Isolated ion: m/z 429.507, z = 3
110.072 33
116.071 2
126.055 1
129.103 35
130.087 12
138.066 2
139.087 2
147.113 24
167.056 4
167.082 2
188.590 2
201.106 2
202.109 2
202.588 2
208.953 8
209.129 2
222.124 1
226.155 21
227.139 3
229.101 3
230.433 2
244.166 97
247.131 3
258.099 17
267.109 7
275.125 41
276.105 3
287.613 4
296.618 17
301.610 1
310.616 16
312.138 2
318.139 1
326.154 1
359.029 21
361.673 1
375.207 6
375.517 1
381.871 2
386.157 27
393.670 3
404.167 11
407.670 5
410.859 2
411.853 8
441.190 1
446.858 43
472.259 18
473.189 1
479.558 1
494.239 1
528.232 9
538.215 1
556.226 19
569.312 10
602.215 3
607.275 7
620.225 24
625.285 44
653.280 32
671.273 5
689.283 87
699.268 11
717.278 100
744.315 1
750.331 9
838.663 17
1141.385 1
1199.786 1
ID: HHEM(ox)S(ph)PPMPK
P(correct): 0.99
Matched intensity: 56%
Backbone bonds with an ion: 8 of 9
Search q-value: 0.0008
Observed mass: 1285.499 Da
Annotated peaks:
110.072	immonium H
129.103	y1-H2O+
130.087	y1-NH3+
138.066	b2++
147.113	y1+
201.106	internal-PM-CO
202.588	b3++
226.155	y2-H2O+
227.139	y2-NH3+
229.101	internal-PM
244.166	y2+
247.131	a2+
267.109	internal-HE
275.125	b2+
276.105	b4++
310.616	b5-H3PO4++
326.154	internal-PPM
375.207	y3+
386.157	b3-H2O+
404.167	b3+
407.670	b7-H3PO4++
472.259	y4+
473.189	b8-H3PO4++
569.312	y5+
620.225	b5-H3PO4+
717.278	b6-H3PO4+

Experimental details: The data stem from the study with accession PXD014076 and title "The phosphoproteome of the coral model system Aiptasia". The biological source of the sample is Exaiptasia diaphana. The enzyme used for digestion was trypsin. The peak lists were processed by MaxQuant, which moves fragments of known charge to their 1+ m/z.